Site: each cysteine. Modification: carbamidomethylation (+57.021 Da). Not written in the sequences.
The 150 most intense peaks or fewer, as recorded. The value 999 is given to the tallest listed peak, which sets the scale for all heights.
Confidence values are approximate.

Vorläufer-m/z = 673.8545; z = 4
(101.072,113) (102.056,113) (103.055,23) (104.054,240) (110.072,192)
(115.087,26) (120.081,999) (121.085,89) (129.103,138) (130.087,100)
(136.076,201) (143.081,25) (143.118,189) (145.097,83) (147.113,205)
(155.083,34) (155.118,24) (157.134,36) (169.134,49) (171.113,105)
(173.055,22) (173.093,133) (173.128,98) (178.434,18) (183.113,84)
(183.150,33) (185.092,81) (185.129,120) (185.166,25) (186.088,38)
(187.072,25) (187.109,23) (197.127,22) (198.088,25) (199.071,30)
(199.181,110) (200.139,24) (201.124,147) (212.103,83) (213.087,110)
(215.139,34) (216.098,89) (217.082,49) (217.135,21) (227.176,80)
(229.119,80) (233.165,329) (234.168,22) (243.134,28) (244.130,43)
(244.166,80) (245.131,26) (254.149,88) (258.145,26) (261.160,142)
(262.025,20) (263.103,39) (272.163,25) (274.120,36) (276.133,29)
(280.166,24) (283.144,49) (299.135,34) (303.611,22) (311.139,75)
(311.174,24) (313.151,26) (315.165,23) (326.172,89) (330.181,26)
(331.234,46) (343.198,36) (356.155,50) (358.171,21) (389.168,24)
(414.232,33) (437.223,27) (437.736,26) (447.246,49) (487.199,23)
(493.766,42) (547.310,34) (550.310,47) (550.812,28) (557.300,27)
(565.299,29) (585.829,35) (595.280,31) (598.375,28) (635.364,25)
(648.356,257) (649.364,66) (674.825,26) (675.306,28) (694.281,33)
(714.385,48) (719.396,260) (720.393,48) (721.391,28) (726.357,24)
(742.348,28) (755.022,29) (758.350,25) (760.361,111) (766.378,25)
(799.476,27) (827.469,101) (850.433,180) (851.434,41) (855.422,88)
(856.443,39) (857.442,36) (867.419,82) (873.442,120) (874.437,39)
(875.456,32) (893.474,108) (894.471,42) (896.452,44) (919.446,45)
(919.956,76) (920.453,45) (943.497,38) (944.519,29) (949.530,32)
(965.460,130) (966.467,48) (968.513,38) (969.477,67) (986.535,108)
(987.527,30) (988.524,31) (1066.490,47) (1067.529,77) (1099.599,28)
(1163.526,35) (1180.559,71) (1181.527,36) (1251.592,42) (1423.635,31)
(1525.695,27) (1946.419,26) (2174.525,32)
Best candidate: FISNPNSIILAVTAANTDMATSEALK
Conf.: 99%
Error: +3.7 ppm | Matched intensity: 63% | Order not shown by the fragments: F1-I2, S3-S7, A11-A14, S22-E23, A24-L25
Peak labels:
102.056: imm E
104.054: imm M
115.087: int(AA-CO)
120.081: imm F
121.085: imm F 13C
129.103: y1-H2O
130.087: y1-NH3
143.081: int(AA)
143.118: int(AV-CO)
145.097: int(TA-CO)
147.113: y1
155.083: int(TA-H2O)
157.134: int(LA-CO)
171.113: int(AV)
173.093: int(TA)
173.128: int(IS-CO)
183.113: int(IS-H2O)
185.129: int(LA)
186.088: int(AN)
198.088: int(NT-H2O)
199.071: int(TD-H2O)
199.181: int(II-CO)
201.124: int(IS)
212.103: int(NP)
216.098: int(NT)
217.082: int(TD)
227.176: int(II)
233.165: a2
234.168: a2 13C
244.130: int(TAA)
254.149: int(AVT-H2O)
261.160: b2
272.163: int(AVT)
299.135: int(SNP)
315.165: int(ISN)
330.181: b3-H2O
331.234: y3
343.198: int(AVTA)
358.171: int(TAAN)
389.168: int(ATSE)
547.310: y5
648.356: y6
649.364: y6 13C
719.396: y7
742.348: b7-H2O
760.361: b7
850.433: y8
851.434: y8 13C
855.422: b8-H2O
873.442: b8
874.437: b8 13C
965.460: y9
966.467: y9 13C
968.513: b9-H2O
986.535: b9
1066.490: y10
1099.599: b10
1163.526: y11-NH3
1180.559: y11
1251.592: y12

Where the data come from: The sample was prepared from Homo sapiens. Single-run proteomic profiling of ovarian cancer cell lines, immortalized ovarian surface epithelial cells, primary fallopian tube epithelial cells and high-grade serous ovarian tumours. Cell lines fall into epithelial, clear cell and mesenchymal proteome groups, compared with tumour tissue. Conditions of this sample: material: cell line; strain: TOV112DR. Peptides were generated by digestion with trypsin. The fragmentation method was HCD.